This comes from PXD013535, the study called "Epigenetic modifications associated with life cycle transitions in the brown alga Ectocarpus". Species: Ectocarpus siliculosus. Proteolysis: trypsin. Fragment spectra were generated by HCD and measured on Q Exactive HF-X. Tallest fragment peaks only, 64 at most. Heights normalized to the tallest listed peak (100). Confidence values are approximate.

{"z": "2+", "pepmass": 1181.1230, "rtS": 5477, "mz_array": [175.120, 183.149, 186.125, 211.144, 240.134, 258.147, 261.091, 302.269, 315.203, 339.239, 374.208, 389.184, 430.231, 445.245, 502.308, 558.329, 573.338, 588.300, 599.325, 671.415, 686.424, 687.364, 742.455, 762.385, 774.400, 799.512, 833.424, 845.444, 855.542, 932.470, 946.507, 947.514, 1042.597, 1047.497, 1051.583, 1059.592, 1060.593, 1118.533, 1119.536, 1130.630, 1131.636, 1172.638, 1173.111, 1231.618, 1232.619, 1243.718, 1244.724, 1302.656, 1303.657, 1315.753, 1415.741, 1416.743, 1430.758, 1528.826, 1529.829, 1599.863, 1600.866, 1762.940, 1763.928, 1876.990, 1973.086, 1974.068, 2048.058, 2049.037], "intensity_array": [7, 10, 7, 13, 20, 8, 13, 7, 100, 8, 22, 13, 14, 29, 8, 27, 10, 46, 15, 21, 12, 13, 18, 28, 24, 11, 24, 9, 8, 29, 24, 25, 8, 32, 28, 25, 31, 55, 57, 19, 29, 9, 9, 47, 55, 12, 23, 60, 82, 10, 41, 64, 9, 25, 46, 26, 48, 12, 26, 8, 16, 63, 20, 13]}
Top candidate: MEKPLYALLALADSASVGTDPAK (confident)
Modifications: none
Elemental formula: C105H173N25O34S
Explained intensity: 78%
Residues whose order the peaks leave open: M1-E2, P4-L5, G18-T19, P21-K23
Annotation: 315.203 [y3], 430.231 [y4], 588.300 [y6], 687.364 [y7], 774.400 [y8], 845.444 [y9], 932.470 [y10], 1047.497 [y11], 1118.533 [y12], 1231.618 [y13], 1302.656 [y14], 1415.741 [y15], 1528.826 [y16], 1599.863 [y17], 1762.940 [y18], 261.091 [b2], 389.184 [b3], 599.325 [b5], 762.385 [b6], 833.424 [b7], 946.507 [b8], 1059.592 [b9], 1130.630 [b10], 1243.718 [b11], 183.149 [internal PL-CO], 211.144 [internal PL], 240.134 [internal EK-H2O], 258.147 [internal EK], 339.239 [internal KPL], 374.208 [internal PLY], 445.245 [internal PLYA], 558.329 [internal PLYAL], 671.415 [internal PLYALL], 947.514 [b8 isotope], 1060.593 [b9 isotope], 1119.536 [y12 isotope], 1232.619 [y13 isotope], 1303.657 [y14 isotope], 1416.743 [y15 isotope], 1529.829 [y16 isotope], 1600.866 [y17 isotope]